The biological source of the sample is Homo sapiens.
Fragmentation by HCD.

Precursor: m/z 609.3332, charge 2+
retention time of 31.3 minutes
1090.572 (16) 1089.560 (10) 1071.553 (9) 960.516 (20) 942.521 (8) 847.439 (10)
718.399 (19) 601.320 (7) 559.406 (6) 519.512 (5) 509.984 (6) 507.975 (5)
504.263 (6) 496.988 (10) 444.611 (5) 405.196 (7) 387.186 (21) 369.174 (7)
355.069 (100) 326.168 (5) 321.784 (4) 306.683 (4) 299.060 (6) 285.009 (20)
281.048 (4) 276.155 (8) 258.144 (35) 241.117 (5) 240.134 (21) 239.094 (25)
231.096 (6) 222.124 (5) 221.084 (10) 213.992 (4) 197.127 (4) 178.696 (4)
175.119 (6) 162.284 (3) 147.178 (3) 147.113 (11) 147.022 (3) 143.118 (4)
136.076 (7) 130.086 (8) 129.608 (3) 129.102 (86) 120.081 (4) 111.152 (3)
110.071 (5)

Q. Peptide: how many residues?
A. Number of residues: 10.

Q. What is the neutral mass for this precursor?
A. The m/z less the proton mass (1.00728), all multiplied by 2, is 1216.652 Da.

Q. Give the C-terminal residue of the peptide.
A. K, that is, lysine.

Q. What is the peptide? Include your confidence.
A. KEIETLVEEK
Probability correct: 99%
Alternatives: nothing close

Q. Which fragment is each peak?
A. 129.102 -> y1-H2O; 130.086 -> y1-NH3; 147.113 -> y1; 240.134 -> b2-H2O; 241.117 -> b2-NH3; 258.144 -> b2; 276.155 -> y2; 387.186 -> y3-H2O; 405.196 -> y3; 504.263 -> y4; 601.320 -> b5; 718.399 -> y6; 847.439 -> y7; 942.521 -> b8; 960.516 -> y8; 1071.553 -> b9; 1089.560 -> y9

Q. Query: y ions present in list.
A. y1, y2, y3, y4, y6, y7, y8 and y9.